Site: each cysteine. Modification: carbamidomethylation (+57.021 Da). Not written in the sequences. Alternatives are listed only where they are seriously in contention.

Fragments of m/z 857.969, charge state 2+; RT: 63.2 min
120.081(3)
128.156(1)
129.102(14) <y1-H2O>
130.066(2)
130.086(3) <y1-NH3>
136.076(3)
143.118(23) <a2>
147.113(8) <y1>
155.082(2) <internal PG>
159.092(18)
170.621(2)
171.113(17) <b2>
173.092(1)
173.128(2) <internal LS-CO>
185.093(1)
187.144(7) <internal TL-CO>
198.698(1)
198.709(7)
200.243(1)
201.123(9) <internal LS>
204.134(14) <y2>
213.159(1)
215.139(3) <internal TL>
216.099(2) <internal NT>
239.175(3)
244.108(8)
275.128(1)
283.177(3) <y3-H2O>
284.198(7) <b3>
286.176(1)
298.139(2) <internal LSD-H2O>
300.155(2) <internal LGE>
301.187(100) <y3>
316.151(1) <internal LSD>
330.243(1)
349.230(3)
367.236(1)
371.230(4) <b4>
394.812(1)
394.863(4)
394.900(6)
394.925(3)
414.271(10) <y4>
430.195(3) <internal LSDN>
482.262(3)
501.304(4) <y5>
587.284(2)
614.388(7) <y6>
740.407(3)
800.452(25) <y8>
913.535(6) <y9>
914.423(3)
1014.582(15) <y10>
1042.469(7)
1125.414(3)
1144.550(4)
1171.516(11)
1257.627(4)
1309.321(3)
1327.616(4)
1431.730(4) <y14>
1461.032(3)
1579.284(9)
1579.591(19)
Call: GILSDNTTLGELSLPGK [99%]
Mods: none | Calculated monoisotopic mass: 1713.9149 Da | Share of listed intensity explained: 66% | Protein match: Ubiquitin-like domain-containing protein (G4LVL0) | Protein positions: 77-93 | Protein's organism: Schistosoma mansoni | Measured neutral mass: 1713.923 Da | Stretches of unproven order: G1-I2, D5-T7, G10-E11

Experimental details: The sample analysed here came from Schistosoma mansoni. Experimental condition: material: esophageal fragment; time: adult, 45 days after mouse infection. Protease for the digest: trypsin.